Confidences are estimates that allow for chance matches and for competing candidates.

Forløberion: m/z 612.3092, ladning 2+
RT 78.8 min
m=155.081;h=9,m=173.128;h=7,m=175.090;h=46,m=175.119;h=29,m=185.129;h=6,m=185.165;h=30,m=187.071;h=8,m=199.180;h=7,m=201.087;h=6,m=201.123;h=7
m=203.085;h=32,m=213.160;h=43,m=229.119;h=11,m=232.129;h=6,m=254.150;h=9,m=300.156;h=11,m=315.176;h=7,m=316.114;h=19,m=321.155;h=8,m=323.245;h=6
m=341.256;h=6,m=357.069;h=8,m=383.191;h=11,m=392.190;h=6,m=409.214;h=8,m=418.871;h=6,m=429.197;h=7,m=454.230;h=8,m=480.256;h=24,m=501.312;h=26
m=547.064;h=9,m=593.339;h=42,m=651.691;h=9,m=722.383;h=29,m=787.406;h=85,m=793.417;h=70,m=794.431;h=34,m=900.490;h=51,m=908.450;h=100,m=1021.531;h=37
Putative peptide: MALDAEIAAYR (0.99)
Theoretical neutral mass: 1222.6016 Da
Share of listed intensity explained: 56%
Cleavages seen: 7 of 10
Measured neutral mass: 1222.604 Da
Order not shown by the fragments: M1-A2, A8-Y10
Ions assigned: 175.090 -> a2; 175.119 -> y1; 185.129 -> AL internal; 187.071 -> DA internal; 201.087 -> AE internal; 201.123 -> LD-CO internal; 203.085 -> b2; 229.119 -> LD internal; 300.156 -> ALD internal; 316.114 -> DAE internal; 321.155 -> y2-NH3; 392.190 -> y3-NH3; 429.197 -> LDAE internal; 480.256 -> y4; 593.339 -> y5; 722.383 -> y6; 793.417 -> y7; 908.450 -> y8; 1021.531 -> y9

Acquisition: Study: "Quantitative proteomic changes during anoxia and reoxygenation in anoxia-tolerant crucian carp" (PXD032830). The study asks how the proteome of the anoxia-tolerant crucian carp responds to anoxia and reoxygenation. Brain, heart and liver from fish kept in normoxia, five days of anoxia, or five days of anoxia plus one day of reoxygenation (six fish per group) were analysed by label-free proteomics. Sample details: organism: Carassius carassius. Proteins were digested with trypsin. The instrument was Q Exactive.